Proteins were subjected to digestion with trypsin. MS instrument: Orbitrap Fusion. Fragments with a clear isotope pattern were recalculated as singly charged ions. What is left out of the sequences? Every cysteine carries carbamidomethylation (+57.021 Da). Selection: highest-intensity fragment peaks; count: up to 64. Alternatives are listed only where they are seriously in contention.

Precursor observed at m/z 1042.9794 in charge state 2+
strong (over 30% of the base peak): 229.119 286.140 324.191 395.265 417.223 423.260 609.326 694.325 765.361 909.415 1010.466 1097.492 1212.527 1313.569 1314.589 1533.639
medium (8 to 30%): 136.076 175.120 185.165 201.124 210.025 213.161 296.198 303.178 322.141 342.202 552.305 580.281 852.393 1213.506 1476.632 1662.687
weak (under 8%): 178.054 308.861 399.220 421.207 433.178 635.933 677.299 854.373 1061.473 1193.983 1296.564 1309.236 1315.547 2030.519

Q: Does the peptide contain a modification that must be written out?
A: Yes, it bears cyclisation to pyroglutamate on the N-terminus.

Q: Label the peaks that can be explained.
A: 136.076 imm(Y); 175.120 y1; 185.165 internal VI-CO; 201.124 internal VE-CO; 213.161 internal VI; 229.119 internal VE; 286.140 internal VEG; 296.198 a3; 303.178 y2; 322.141 internal GYT; 324.191 b3; 342.202 internal IVE; 395.265 a4; 399.220 internal IVEG; 417.223 y3; 423.260 b4; 552.305 b5; 580.281 y4; 609.326 b6; 677.299 y5-NH3; 694.325 y5; 765.361 y6; 852.393 y7; 909.415 y8; 1010.466 y9; 1097.492 y10; 1212.527 y11; 1296.564 y12-NH3; 1313.569 y12; 1476.632 y13; 1533.639 y14; 1662.687 y15

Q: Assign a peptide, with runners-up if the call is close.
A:
1. [Gln->pyro-Glu]-QVIVEGYTDSTGSANYNQR (0.99)